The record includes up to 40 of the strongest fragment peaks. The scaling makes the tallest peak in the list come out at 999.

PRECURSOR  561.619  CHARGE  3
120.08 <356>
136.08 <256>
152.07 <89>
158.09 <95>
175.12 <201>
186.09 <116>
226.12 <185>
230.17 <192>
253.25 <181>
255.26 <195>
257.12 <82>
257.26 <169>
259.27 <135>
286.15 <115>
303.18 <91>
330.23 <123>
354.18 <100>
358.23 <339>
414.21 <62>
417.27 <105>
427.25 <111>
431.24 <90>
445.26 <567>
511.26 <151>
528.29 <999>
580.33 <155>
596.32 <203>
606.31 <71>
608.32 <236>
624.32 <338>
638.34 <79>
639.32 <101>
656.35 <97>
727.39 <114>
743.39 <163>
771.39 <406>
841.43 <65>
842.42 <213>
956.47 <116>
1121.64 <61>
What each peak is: none
Possible identities: no peptide assigned
Measured neutral mass: 1681.835 Da

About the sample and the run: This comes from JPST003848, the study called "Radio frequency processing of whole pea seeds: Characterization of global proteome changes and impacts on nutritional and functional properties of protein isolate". organism=Lathyrus oleraceus subsp. oleraceus. The proteins underwent trypsin digestion. Spectra from Q Exactive.